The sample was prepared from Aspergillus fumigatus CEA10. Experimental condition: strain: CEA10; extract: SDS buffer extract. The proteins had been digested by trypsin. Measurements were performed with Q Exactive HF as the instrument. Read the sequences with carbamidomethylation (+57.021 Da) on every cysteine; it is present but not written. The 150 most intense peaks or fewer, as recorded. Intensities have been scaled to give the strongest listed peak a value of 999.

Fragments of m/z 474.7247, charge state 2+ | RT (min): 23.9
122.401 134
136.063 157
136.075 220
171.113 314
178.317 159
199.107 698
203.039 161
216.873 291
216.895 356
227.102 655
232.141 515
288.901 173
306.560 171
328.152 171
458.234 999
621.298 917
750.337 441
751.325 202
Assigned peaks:
232.14	y2
458.23	y4
621.30	y5
750.34	y6
199.11	b2
328.15	b3
171.11	a2
227.10	int(PE)
136.08	immonium Y
Putative peptide: TPEYPEGR
P(correct): 0.99
Modifications: none | Chemical formula: C41H61N11O15 | Precursor error: -0.0 ppm | Share of listed intensity explained: 73% | Bond coverage: 4 of 7 | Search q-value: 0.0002 | Taxon: Aspergillus fumigatus | Neutral mass: 947.435 Da | Residues whose order the peaks leave open: T1-P2, P5-E6, G7-R8